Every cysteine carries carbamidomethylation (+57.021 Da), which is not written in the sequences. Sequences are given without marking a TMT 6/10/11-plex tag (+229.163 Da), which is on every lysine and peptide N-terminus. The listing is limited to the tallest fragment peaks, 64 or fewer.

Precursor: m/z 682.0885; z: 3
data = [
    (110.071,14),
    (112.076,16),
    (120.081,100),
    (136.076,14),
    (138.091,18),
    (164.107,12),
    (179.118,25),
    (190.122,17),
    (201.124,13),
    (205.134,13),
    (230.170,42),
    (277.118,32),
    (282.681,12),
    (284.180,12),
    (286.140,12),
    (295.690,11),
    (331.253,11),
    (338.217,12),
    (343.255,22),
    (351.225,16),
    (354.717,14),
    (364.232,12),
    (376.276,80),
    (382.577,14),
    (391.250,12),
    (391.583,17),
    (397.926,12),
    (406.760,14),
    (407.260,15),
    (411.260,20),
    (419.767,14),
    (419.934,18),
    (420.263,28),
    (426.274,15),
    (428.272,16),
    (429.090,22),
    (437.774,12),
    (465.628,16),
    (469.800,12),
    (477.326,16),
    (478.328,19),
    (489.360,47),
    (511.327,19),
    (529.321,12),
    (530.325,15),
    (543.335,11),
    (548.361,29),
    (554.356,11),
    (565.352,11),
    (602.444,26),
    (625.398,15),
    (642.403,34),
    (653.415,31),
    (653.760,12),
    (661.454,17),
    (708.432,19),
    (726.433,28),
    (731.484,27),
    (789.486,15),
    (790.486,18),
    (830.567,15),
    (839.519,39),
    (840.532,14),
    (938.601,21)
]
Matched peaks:
* 120.081 = immonium F
* 376.276 = y1
* 489.360 = y2
* 230.170 = tag ion
* 839.519 = b7
* 726.433 = b6
* 731.484 = y4
* 602.444 = y3
* 343.255 = b1
* 938.601 = b8
* 708.432 = b6-H2O
* 830.567 = y5
* 625.398 = b5
* 554.356 = b4
Proposed sequence: IPGGATLVFEVELLK
How sure: 99%
Alternatives: none
Mods: only the fixed ones | Chemical formula: C91[13C]8H164N18[15N]2O25 | Error: +2.5 ppm | Species: Rattus norvegicus | Order taken from the database: P2-G4, F9-E10

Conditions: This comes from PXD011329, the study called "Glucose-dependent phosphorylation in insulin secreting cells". The sample derives from Rattus norvegicus. The sample: strain: INS-1E; material: cell lysate; medium: Krebs-Ringer bicarbonate HEPES buffer; multiplexed conditions: high glucose 16.7 mM and low glucose 2.5 mM at 5, 30 and 60 min. The enzyme used for digestion was trypsin. The spectra were recorded on LTQ Orbitrap Elite.